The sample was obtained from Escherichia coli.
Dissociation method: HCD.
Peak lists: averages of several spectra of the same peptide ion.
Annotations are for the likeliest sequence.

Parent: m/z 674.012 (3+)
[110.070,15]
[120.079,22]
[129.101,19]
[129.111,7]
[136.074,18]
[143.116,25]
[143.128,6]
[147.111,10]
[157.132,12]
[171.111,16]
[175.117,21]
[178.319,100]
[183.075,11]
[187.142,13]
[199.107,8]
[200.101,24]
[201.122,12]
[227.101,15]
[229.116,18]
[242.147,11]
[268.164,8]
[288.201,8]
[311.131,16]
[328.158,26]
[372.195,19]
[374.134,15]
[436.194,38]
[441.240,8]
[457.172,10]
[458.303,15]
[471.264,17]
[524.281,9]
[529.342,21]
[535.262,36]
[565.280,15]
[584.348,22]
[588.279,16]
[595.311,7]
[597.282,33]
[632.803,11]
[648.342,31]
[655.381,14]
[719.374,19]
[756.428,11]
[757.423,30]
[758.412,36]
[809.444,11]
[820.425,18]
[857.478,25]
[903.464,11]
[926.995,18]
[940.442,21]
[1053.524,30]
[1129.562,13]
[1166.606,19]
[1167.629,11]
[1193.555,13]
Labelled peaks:
y1	175.117
y4	436.194
y5	535.262
y6	648.342
y7	719.374
y8	820.425
y11	1193.555
y11 2+	597.282
y12 2+	632.803
b2	200.101
b3	328.158
b4	441.240
b6	655.381
b7	756.428
y4-CH4SO	372.195
y5-CH4SO	471.264
y6-CH4SO	584.348
y9-CH4SO	903.464
y11-CH4SO	1129.562
y11-CH4SO 2+	565.280
y11-H2O 2+	588.279
b2-NH3	183.075
b3-NH3	311.131
b5-H2O	524.281
b8-H2O	809.444
internal PEM(ox)	374.134
imm(R)	129.111
Best candidate: AQQLTLTAPEM(ox)TALVGGM(ox)R (0.99)
PTMs: oxidation on M11 and oxidation on M18; Matched intensity: 46%; Source protein: Catalase-peroxidase (katG, P13029); Protein's organism: Escherichia coli; Order taken from the database: A1-Q2, T5-L6, P9-M11, G16-M18